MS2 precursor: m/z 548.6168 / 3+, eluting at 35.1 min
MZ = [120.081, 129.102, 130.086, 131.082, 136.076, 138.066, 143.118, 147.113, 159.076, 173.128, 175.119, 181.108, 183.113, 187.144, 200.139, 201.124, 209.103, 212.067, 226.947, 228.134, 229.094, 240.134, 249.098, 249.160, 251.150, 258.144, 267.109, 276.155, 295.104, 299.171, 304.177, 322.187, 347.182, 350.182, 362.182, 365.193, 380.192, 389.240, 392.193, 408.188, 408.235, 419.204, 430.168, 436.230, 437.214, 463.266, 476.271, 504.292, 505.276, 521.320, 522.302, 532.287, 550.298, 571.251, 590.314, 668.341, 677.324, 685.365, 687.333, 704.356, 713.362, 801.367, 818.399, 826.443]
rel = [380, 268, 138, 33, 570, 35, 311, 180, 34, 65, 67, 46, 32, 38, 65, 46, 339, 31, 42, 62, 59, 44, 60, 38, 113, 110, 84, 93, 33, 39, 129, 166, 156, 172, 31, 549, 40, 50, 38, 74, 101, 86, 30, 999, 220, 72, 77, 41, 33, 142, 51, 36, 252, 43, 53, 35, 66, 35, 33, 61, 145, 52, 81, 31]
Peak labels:
129.102 → y(1)-H2O+
130.086 → y(1)-NH3+
136.076 → imm. Y
143.118 → a(1)+
147.113 → y(1)+
258.144 → y(2)-H2O+
276.155 → y(2)+
362.182 → internal-EHL-H2O
380.192 → internal-EHL
389.240 → y(3)+
419.204 → b(3)-H2O+
430.168 → internal-NNNS
437.214 → b(3)+
476.271 → y(4)+
522.302 → a(4)+
532.287 → b(4)-H2O+
550.298 → b(4)+
590.314 → y(5)+
685.365 → a(5)+
687.333 → y(6)-NH3+
704.356 → y(6)+
713.362 → b(5)+
801.367 → y(7)-NH3+
818.399 → y(7)+
826.443 → b(6)+
Candidates, best first:
#1 [Carbamidomethyl]-LEHLYLNNNSIEK - low
#2 LEH[Carbamidomethyl]LYLNNNSIEK - very low
Localization is not certain.

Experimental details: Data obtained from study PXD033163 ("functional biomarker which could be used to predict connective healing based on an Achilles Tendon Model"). Species: Homo sapiens. Sample details: material: Achilles tendon biopsy; clinical group: acute Achilles tendon rupture; method: C18 nanoLC, Q Exactive HF, data-dependent HCD. Enzymatic digestion was performed using trypsin. Fragmentation was carried out by HCD.